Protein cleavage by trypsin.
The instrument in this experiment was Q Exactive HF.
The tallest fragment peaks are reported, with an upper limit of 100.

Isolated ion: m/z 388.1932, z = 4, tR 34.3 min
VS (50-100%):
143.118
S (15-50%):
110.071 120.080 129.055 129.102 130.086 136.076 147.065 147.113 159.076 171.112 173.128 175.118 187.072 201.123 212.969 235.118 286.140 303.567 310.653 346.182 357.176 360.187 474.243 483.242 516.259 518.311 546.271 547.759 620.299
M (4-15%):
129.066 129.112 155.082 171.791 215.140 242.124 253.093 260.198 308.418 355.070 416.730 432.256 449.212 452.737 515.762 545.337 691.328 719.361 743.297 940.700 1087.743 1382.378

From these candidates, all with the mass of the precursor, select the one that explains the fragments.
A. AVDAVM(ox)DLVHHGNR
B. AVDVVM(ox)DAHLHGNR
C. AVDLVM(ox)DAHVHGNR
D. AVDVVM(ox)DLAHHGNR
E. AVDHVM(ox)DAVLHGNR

A. Matched b and y ion counts: 14 for A, 6 for B, 8 for C, 9 for D and 6 for E.

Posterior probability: 99%
What each peak is: 110.071 H immonium | 129.112 R immonium | 143.118 a2+ | 159.076 int(DA-CO) | 171.112 b2+ | 175.118 y1+ | 187.072 int(DA) | 242.124 y4++ | 286.140 b3+ | 310.653 y5++ | 346.182 y3+ | 357.176 b4+ | 360.187 y6++ | 416.730 y7++ | 474.243 y8++ | 483.242 y4+ | 515.762 y9-CH4SO++ | 516.259 y9-CH4SO++ 13C | 547.759 y9++ | 620.299 y5+ | 719.361 y6+